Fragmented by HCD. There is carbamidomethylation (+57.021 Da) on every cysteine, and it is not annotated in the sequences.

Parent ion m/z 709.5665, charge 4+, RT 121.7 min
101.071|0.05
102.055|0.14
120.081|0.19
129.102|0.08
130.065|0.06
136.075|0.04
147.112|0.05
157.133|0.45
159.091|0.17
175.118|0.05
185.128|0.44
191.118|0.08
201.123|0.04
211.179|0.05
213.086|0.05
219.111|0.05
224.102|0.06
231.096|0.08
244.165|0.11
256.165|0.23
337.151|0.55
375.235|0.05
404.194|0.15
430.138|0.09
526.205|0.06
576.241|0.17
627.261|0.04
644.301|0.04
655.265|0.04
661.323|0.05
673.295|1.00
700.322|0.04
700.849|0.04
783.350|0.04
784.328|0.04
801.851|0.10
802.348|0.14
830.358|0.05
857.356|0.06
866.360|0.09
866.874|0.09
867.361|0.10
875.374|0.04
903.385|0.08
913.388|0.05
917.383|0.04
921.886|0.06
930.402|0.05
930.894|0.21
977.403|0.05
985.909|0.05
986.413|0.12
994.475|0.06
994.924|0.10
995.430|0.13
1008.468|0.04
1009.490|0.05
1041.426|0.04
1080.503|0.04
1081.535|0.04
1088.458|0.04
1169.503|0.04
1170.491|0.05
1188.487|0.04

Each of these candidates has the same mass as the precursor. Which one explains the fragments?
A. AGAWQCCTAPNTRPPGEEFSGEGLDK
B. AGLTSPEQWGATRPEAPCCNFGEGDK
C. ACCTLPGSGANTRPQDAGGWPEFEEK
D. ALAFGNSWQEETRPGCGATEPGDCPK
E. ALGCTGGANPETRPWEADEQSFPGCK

The answer is ALAFGNSWQEETRPGCGATEPGDCPK, option D. Matched ions (b and y): 1 for A, 1 for B, 1 for C, 13 for D and 3 for E.

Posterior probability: 0.99
What each peak is: 673.30 [y6]; 337.15 [y6^2+]; 157.13 [a2]; 185.13 [b2]; 256.17 [b3]; 930.89 [y17^2+]; 120.08 [immonium F]; 576.24 [y5]; 159.09 [immonium W]; 404.19 [y3]; 102.06 [immonium E]; 802.35 [y15^2+ isotope]; 995.43 [y18^2+ isotope]; 986.41 [y18-NH3^2+]; 244.17 [y2]; 801.85 [y15^2+]; 994.92 [y18^2+]; 430.14 [int. PGDC]; 129.10 [y1-H2O]; 191.12 [int. AF-CO]; 231.10 [int. ET]; 903.39 [y8]; 921.89 [y17-H2O^2+]; 661.32 [b7]; 219.11 [int. AF]; 985.91 [y18-H2O^2+]; 213.09 [int. ET-H2O]; 147.11 [y1]; 101.07 [immonium Q]; 784.33 [y7-H2O]; 644.30 [b7-NH3]